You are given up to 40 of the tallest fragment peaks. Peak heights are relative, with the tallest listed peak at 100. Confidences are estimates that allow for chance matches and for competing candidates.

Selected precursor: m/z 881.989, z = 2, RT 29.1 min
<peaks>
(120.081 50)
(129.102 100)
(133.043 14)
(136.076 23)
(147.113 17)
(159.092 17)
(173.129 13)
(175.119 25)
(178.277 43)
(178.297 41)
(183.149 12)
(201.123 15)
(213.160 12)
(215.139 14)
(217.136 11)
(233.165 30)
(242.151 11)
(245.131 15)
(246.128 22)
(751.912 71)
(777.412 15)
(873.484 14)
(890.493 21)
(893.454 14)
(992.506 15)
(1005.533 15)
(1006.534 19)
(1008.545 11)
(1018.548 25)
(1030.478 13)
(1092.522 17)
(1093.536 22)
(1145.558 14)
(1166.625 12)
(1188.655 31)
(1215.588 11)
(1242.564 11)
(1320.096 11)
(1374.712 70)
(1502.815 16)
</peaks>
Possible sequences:
1) FLKGEGLQLMNLMLR - 0.99
Chemical formula: C79H135N21O20S2
Theoretical neutral mass: 1761.9634 Da
Organism: Mus musculus
Precursor neutral mass: 1761.963 Da
Order not fixed by the main ion series: F1-L2, G4-E5, G6-L7, M10-L14
Peak identities:
<peaks>
(120.081 50) <immonium F>
(129.102 100) <unknown>
(133.043 14) <unknown>
(136.076 23) <unknown>
(147.113 17) <unknown>
(159.092 17) <unknown>
(173.129 13) <unknown>
(175.119 25) <y(1)>
(178.277 43) <unknown>
(178.297 41) <unknown>
(183.149 12) <unknown>
(201.123 15) <unknown>
(213.160 12) <unknown>
(215.139 14) <unknown>
(217.136 11) <unknown>
(233.165 30) <a(2)>
(242.151 11) <unknown>
(245.131 15) <unknown>
(246.128 22) <unknown>
(751.912 71) <y(13)++>
(777.412 15) <y(6)>
(873.484 14) <b(8)>
(890.493 21) <y(7)>
(893.454 14) <unknown>
(992.506 15) <unknown>
(1005.533 15) <unknown>
(1006.534 19) <unknown>
(1008.545 11) <unknown>
(1018.548 25) <y(8)>
(1030.478 13) <unknown>
(1092.522 17) <unknown>
(1093.536 22) <unknown>
(1145.558 14) <unknown>
(1166.625 12) <unknown>
(1188.655 31) <y(10)>
(1215.588 11) <unknown>
(1242.564 11) <unknown>
(1320.096 11) <unknown>
(1374.712 70) <y(12)>
(1502.815 16) <y(13)>
</peaks>

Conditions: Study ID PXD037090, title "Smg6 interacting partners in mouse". organism=Mus musculus. The sample: material: chromatoid body from testis; genotype: control (Smg6 floxed, Ngn3-Cre negative); extract: DDX4 immunoprecipitation (chromatoid body isolation). Digestion enzyme: trypsin. These are HCD spectra acquired on LTQ Orbitrap Elite.